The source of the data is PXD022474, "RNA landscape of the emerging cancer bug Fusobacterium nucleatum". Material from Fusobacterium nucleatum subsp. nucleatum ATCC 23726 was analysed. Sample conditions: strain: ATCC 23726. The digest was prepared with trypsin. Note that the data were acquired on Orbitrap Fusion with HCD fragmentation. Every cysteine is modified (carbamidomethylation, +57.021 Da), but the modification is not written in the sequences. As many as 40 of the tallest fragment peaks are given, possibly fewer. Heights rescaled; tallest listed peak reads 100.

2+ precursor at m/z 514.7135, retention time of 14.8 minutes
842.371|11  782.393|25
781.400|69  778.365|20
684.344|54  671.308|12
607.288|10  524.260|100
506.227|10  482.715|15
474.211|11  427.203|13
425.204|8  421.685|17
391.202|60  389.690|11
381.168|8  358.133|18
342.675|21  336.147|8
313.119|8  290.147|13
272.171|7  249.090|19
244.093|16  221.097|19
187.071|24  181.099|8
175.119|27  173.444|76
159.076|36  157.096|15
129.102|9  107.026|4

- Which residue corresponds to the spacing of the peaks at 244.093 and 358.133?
  Gap 114.040: asparagine (N), residue mass 114.043.

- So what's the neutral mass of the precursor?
  (m/z − 1.00728) × 2 = 1027.412 Da.

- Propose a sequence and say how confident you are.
  - DAGNM[Oxidation]PHDR (0.99)

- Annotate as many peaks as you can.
  159.08: a2, 175.12: y1, 187.07: b2, 244.09: b3, 290.15: y2, 336.15: y5^2, 358.13: b4, 421.69: y7^2, 427.20: y3, 482.72: parent-CH4SO^2, 524.26: y4, 842.37: y7

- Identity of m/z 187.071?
  m/z 187.071 is assigned as b2, that is, the first 2 residues (DA), charge 1+.